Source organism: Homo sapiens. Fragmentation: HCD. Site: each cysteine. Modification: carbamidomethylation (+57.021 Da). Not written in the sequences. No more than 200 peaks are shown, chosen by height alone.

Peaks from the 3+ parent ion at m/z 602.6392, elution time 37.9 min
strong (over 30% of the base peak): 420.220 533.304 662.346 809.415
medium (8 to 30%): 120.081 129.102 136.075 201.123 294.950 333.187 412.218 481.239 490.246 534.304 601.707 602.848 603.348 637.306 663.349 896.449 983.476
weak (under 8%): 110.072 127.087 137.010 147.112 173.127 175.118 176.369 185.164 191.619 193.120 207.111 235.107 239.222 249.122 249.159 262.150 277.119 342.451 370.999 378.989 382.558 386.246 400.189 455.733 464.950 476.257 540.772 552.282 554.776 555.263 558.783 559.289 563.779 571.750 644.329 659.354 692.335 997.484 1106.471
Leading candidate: DLKHESLSSFELSASR - 0.99
Modifications: none
Elemental formula: C77H124N22O28
Calculated monoisotopic mass: 1804.8955 Da
Precursor mass error: +0.1 ppm
Intensity explained: 70%
Measured neutral mass: 1804.896 Da
Annotated peaks:
110.072	imm. H
120.081	imm. F
175.118	y1
201.123	a2
207.111	internal SF-28
235.107	internal SF
249.122	internal FE-28
262.150	y2
277.119	internal FE
333.187	y3
412.218	b7^2
420.220	y4
455.733	b8^2
476.257	b4-18
490.246	b9-18^2
533.304	y5
534.304	y5 iso1
563.779	b10-18^2
637.306	b11^2
644.329	y6-18
662.346	y6
663.349	y6 iso1
692.335	b6-18
809.415	y7
896.449	y8
983.476	y9
997.484	b9